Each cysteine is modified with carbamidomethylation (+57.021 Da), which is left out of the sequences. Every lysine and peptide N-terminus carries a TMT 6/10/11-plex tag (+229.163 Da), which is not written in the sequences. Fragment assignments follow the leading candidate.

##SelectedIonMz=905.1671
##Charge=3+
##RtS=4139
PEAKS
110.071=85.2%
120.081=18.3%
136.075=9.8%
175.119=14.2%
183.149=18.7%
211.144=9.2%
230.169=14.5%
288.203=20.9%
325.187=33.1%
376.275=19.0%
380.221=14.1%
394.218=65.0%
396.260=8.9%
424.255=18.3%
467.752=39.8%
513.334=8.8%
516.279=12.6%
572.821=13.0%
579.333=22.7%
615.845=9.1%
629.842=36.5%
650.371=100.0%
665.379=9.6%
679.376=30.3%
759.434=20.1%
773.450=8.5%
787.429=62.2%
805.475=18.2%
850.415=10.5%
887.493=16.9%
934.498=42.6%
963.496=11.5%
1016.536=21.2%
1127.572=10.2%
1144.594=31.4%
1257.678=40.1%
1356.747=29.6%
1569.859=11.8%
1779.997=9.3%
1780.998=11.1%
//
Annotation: 175.119 y1+ +R | 288.203 y2+ +I | 773.450 y7+ | 887.493 y8+ +N | 1016.536 y9+ +E | 1144.594 y10+ +Q | 1257.678 y11+ +I | 1356.747 y12+ +V | 1569.859 y14+ +NV | 1779.997 y16+ +PI | 579.333 b3+ +SVY | 650.371 b4+ +A | 787.429 b5+ +H | 394.218 b5++ | 934.498 b6+ +F | 467.752 b6++ | 516.279 b7++ +P | 572.821 b8++ +I | 629.842 b9++ +N | 679.376 b10++ +V | 1127.572 y10-NH3+ | 759.434 a5+ | 183.149 int PI-CO | 211.144 int PI | 325.187 int PIN | 424.255 int PINV | 110.071 imm(H) | 120.081 imm(F) | 136.075 imm(Y) | 230.169 intact tag | 1780.998 y16+ isotope
Peptide matches:
- SVYAHFPINVVIQENGSLVEIR	0.99
Mods: only the fixed ones; Intensity explained: 89%; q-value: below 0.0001; Neutral mass: 2712.479 Da; Order not fixed by the main ion series: S1-Y3, G16-E20

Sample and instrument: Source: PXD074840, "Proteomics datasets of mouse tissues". Sampled organism(s): Mus musculus. Experimental condition: strain: C57BL/6N; sex: male and female mixed in TMT set. Protein digestion was performed with trypsin. Instrument used: Orbitrap Exploris 240. Fragmentation used: HCD.